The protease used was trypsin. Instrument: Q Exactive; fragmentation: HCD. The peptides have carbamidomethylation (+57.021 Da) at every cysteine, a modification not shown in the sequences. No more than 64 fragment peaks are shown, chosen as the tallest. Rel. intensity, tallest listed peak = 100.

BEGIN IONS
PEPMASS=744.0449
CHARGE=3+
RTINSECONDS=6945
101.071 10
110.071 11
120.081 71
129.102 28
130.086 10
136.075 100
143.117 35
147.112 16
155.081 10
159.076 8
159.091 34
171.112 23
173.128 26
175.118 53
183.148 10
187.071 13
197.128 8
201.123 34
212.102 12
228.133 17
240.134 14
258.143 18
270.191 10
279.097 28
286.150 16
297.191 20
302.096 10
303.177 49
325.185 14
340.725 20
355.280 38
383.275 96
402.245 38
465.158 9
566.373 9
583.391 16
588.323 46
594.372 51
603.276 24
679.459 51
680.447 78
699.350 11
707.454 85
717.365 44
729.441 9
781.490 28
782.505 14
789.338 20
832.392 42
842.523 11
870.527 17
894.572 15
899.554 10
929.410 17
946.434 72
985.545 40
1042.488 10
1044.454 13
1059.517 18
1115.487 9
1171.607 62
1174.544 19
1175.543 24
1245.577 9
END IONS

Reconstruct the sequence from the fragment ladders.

At charge 3+, a precursor m/z of 744.0449 gives a neutral mass of 2229.113 Da.

The y ions, taken from the C-terminus, build up from water plus a proton (19.018):
y1 175.118: +156.100 = R
y2 303.177: +128.059 = Q
y3 402.245: +99.068 = V
y4 588.323: +186.078 = W
y5 717.365: +129.042 = E
y6 832.392: +115.027 = D
y7 946.434: +114.042 = N
y8 1059.517: +113.083 = L/I
y9 1174.544: +115.027 = D
y10 1245.577: +71.033 = A
Last y ion to MH+: 984.54 = a gap, left open

Starting from a proton (1.007), the b series reads from the N-terminus:
b2 270.191: +269.184 = a mass that would fit L/I + R
b3 383.275: +113.084 = L/I
b? 594.372: +211.097 = a mass that would fit N + P
b? 707.454: +113.082 = L/I
b? 985.545: +278.091 = a mass that would fit D + Y, or F + M, or M + M(+15.99)
b? 1171.607: +186.062 = a mass that would fit W, or A + D, or E + G

What the steps support is [269.184]L[211.097]L[278.091]ADLNDEWVQR; they leave the rest open. Read L as L or I.

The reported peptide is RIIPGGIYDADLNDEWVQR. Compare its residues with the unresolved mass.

The gap of 269.184 is RI, calculated 269.185.
The gap of 211.097 is PGG, calculated 211.096.
The gap of 278.091 is YD, calculated 278.090.
The peptide's calculated mass is 2229.118 Da.

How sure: 0.99
Ion assignments:
175.12,y1
303.18,y2
402.25,y3
588.32,y4
717.37,y5
832.39,y6
946.43,y7
1059.52,y8
1174.54,y9
1245.58,y10
270.19,b2
383.28,b3
594.37,b6
707.45,b7
985.55,b9
1171.61,b11
286.15,y2-17
699.35,y5-18
929.41,y7-17
1042.49,y8-17
355.28,a3
566.37,a6
679.46,a7
143.12,internal GI-28
155.08,internal PG
159.08,internal DA-28
171.11,internal GI
187.07,internal DA
212.10,internal PGG
228.13,internal LN
279.10,internal YD
302.10,internal DAD
325.19,internal IPGG
465.16,internal YDAD
603.28,internal PGGIYD
101.07,imm Q
136.08,imm Y
159.09,imm W
1175.54,y9 isotope